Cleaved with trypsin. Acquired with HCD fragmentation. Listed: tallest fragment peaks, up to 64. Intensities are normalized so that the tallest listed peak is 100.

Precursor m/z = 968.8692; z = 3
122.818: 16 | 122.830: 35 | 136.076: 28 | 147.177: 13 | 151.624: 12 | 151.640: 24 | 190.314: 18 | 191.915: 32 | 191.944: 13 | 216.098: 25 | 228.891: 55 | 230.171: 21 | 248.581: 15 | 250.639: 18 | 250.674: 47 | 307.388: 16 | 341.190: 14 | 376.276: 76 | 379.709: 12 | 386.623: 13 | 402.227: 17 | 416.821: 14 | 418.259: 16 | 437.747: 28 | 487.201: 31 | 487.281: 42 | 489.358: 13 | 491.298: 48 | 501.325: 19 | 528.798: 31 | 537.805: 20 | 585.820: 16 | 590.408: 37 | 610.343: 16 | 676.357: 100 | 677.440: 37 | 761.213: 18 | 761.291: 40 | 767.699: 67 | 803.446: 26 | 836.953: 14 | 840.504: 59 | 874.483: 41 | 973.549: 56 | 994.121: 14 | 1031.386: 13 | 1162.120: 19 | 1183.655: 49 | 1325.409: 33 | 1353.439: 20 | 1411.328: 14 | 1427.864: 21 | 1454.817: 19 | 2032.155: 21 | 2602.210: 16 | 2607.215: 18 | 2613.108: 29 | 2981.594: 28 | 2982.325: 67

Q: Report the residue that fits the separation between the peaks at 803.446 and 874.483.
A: For a gap of 71.037, the match is alanine (A), with residue mass 71.037.

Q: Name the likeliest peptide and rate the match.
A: (+229.16)-ATVSSQAVTNYVSALSQQYSTIK(+229.16) - 99%

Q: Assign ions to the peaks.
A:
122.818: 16 [?] | 122.830: 35 [?] | 136.076: 28 [immonium Y] | 147.177: 13 [?] | 151.624: 12 [?] | 151.640: 24 [?] | 190.314: 18 [?] | 191.915: 32 [?] | 191.944: 13 [?] | 216.098: 25 [?] | 228.891: 55 [?] | 230.171: 21 [intact tag] | 248.581: 15 [?] | 250.639: 18 [?] | 250.674: 47 [?] | 307.388: 16 [?] | 341.190: 14 [?] | 376.276: 76 [y1+] | 379.709: 12 [?] | 386.623: 13 [?] | 402.227: 17 [?] | 416.821: 14 [?] | 418.259: 16 [?] | 437.747: 28 [?] | 487.201: 31 [?] | 487.281: 42 [?] | 489.358: 13 [y2+] | 491.298: 48 [?] | 501.325: 19 [b3+] | 528.798: 31 [?] | 537.805: 20 [?] | 585.820: 16 [?] | 590.408: 37 [y3+] | 610.343: 16 [?] | 676.357: 100 [?] | 677.440: 37 [y4+] | 761.213: 18 [?] | 761.291: 40 [?] | 767.699: 67 [?] | 803.446: 26 [b6+] | 836.953: 14 [?] | 840.504: 59 [y5+] | 874.483: 41 [b7+] | 973.549: 56 [b8+] | 994.121: 14 [?] | 1031.386: 13 [?] | 1162.120: 19 [?] | 1183.655: 49 [y8+] | 1325.409: 33 [?] | 1353.439: 20 [?] | 1411.328: 14 [?] | 1427.864: 21 [?] | 1454.817: 19 [y11+] | 2032.155: 21 [?] | 2602.210: 16 [?] | 2607.215: 18 [?] | 2613.108: 29 [?] | 2981.594: 28 [?] | 2982.325: 67 [?]

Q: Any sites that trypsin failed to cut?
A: No missed cleavages.

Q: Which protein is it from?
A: L,D-transpeptidase/peptidoglycan binding protein (CYJ91_10400, A0AAP8J058), residues 248 to 270 (other genes whose proteins hold it: 2).